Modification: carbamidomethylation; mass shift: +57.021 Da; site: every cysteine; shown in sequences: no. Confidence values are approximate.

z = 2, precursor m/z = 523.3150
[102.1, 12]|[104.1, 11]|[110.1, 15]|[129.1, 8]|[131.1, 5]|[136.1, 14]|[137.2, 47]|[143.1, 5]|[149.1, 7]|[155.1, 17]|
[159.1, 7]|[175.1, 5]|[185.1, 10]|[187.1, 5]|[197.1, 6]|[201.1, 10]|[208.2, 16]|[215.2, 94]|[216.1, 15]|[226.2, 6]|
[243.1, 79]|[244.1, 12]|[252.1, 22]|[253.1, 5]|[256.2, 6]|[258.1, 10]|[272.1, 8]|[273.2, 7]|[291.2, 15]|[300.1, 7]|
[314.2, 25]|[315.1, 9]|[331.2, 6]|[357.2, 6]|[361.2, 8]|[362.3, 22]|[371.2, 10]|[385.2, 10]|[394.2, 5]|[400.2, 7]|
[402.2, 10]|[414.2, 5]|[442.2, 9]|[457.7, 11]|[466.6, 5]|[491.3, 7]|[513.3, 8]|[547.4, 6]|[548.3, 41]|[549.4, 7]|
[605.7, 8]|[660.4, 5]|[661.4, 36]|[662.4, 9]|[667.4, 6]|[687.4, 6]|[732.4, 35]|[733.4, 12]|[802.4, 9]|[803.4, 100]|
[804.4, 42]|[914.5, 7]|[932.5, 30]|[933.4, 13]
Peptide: LEAALGEAK(+8)K(+8) (0.99)
Chemical formula: C33[13C]12H80N8[15N]4O15 | Precursor error: +0.4 ppm | Share of listed intensity explained: 65% | Cleavages seen: 9 of 9 | Species: Homo sapiens | Neutral mass: 1044.615 Da | Residues whose order the peaks leave open: none
Fragment matches: 137.2 (y1-18), 155.1 (y1), 215.2 (a2), 243.1 (b2), 291.2 (y2), 314.2 (b3), 331.2 (y6^2), 357.2 (a4), 362.3 (y3), 385.2 (b4), 402.2 (y8^2), 491.3 (y4), 548.3 (y5), 549.4 (y5 isotope), 661.4 (y6), 662.4 (y6 isotope), 732.4 (y7), 733.4 (y7 isotope), 803.4 (y8), 804.4 (y8 isotope), 914.5 (y9-18), 932.5 (y9), 933.4 (y9 isotope)

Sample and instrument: The sample was sourced from Homo sapiens. Note that the instrument was Orbitrap Fusion. Expect fragment mass errors of up to 0.5 m/z.